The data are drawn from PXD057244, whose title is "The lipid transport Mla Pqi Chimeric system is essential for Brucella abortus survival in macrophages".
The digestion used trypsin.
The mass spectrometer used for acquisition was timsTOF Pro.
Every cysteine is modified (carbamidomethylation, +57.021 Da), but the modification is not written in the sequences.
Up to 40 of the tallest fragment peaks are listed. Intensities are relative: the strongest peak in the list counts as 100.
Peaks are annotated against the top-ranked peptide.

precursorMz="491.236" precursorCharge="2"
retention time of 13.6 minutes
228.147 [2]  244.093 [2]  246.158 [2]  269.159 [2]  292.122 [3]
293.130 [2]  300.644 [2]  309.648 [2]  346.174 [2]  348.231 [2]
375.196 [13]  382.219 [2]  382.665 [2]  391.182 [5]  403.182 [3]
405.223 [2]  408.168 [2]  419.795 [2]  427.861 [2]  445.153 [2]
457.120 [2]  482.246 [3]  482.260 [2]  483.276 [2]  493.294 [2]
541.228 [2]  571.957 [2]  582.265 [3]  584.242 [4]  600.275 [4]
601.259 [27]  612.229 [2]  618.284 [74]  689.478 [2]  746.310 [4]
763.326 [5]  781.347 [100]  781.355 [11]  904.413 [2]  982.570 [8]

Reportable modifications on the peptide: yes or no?
Modifications to report: none.

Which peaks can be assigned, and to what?
228.15 y2-H2O; 244.09 int. QD; 246.16 y2; 300.64 y5-H2O 2+; 309.65 y5 2+; 346.17 b3-H2O; 375.20 y3; 382.67 y6-NH3 2+; 391.18 y6 2+; 600.28 y5-H2O; 601.26 y5-NH3; 618.28 y5; 763.33 y6-H2O; 781.35 y6

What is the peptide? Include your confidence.
SLYQDEAR (0.99)

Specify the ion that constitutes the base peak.
The peak at m/z 781.347 belongs to y6, i.e. the last 6 residues (YQDEAR), charge 1+.

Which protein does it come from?
Sugar ABC transporter, periplasmic sugar-binding protein (BruAb1_0230, Q57FE7), residues 154 to 161.